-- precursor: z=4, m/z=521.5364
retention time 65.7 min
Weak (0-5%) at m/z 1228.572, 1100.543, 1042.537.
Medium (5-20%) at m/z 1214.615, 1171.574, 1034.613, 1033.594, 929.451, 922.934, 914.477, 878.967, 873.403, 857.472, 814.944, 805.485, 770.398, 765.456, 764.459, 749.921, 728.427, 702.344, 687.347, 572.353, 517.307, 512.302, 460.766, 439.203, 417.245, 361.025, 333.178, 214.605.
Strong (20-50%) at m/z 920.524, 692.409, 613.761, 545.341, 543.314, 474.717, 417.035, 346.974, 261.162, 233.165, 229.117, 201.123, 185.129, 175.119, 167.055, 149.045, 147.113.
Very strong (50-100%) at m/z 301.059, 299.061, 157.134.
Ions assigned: 147.113 = y1, 157.134 = a2, 185.129 = b2, 333.178 = y3, 543.314 = y5, 728.427 = y7, 749.921 = y13^2, 857.472 = y8, 878.967 = y15^2, 914.477 = y16^2
Peptide call: ALAAEEIRQMLEGKPLADK
ID confidence: high, 99%
Modifications: none
Bonds covered: 9 of 18
Taxon: Mus musculus
Observed mass: 2082.116 Da
Order not shown by the fragments: A1-L2, I7-L11, G13-K14, P15-L16, A17-D18

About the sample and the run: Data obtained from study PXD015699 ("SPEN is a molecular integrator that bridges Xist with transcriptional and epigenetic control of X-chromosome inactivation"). The sample was taken from Mus musculus. Sample details: material: nuclear extract; extract: GFP-trap immunoprecipitate. The proteins had been digested by trypsin. Instrument and fragmentation method: Q Exactive HF-X, HCD.